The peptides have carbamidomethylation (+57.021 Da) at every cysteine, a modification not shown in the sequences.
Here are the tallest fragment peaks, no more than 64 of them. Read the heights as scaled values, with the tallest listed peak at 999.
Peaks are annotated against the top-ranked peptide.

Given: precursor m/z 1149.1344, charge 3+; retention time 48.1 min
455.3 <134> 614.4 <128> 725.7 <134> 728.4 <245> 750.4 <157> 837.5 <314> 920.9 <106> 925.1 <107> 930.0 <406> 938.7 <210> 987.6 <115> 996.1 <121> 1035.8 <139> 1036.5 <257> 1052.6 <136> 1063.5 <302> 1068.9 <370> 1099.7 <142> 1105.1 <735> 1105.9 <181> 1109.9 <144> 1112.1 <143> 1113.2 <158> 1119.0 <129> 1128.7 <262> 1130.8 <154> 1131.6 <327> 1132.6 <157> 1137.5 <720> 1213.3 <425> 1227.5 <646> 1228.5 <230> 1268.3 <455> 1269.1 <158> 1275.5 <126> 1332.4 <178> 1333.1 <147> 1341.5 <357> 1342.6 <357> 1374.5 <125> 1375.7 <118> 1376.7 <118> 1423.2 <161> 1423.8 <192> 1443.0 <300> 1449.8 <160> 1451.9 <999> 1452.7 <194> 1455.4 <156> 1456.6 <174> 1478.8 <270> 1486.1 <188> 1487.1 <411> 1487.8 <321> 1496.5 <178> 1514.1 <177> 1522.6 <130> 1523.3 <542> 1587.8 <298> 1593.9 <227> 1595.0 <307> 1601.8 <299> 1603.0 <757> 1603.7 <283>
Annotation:
y3 455.3
y6 750.4
y7 837.5
y10 1227.5
y11 1342.6
y12 1455.4
y12++ 728.4
y15++ 930.0
y17++ 1036.5
y18++ 1105.1
y20++ 1213.3
y22++ 1341.5
y23++ 1423.2
y24++ 1451.9
y25++ 1487.1
y26++ 1522.6
y27++ 1603.0
y27+++ 1068.9
b12 1374.5
b14 1587.8
b17++ 996.1
b18++ 1052.6
b19++ 1109.9
b26++ 1496.5
y10++ or y15-H2O+++ 614.4
b16++ or y8 938.7
y10 iso1 1228.5
b12 iso1 1375.7
y12 iso1 1456.6
Candidate sequences:
1) IQCAAGYEQSEHNVCQDIDECTSGTHNCR(+6.02) 99%
Molecular formula: C128[13C]6H207N45O54S4; Calculated mass: 3444.3919 Da; Precursor error: -3.1 ppm; Cleavages seen: 16 of 28; Species: Mus musculus; Precursor neutral mass: 3444.381 Da

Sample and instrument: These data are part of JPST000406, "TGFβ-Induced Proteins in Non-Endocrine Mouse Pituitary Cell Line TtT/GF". Source species: Mus musculus. The sample: strain: TtT/GF; material: cultured cells; silac mix: vehicle (light) and SB431542 TGFβ receptor I inhibitor (heavy); fraction: fraction 4. Proteins were cut into peptides with trypsin. The peptides were measured on LTQ Orbitrap. Low-resolution MS/MS; allow 0.5 m/z on fragment masses.